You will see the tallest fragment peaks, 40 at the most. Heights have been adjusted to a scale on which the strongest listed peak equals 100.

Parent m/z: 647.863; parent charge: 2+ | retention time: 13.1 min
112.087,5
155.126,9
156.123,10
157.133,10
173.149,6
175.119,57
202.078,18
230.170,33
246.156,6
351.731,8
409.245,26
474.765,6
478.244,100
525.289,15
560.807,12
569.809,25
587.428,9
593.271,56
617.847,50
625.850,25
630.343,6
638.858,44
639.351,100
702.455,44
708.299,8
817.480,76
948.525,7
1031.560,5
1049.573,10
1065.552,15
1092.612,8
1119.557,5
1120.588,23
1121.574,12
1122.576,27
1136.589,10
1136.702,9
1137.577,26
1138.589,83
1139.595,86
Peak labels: 175.119 (y1 +R); 246.156 (y2 +A); 478.244 (y4 +MT); 593.271 (y5 +D); 708.299 (y6 +D); 587.428 (b1 +(+229.16)-K(+229.16)); 702.455 (b2 +D); 817.480 (b3 +D); 948.525 (b4 +M); 474.765 (b4^2+); 1049.573 (b5 +T); 525.289 (b5^2+); 560.807 (b6^2+ +A); 1031.560 (b5-18); 638.858 (parent-18^2+); 639.351 (parent-17^2+); 112.087 (imm. R-17); 230.170 (cleaved tag)
Candidate peptides: {"(+229.16)-K(+229.16)DDMTAR": "99%"}
Intensity explained: 55%; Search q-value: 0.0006; Residues whose order the peaks leave open: none

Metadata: The sample analysed here came from Chryseobacterium sp. P567. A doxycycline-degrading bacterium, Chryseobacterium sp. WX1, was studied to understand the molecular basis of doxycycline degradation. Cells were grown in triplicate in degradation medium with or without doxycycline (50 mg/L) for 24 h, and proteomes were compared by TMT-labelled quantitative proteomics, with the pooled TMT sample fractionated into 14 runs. Experimental condition: strain: WX1; material: cells; time: 24 h; medium: doxycycline degradation medium. The digestion used trypsin. The peptide ions were fragmented by HCD; the mass spectrometer was Orbitrap Exploris 480.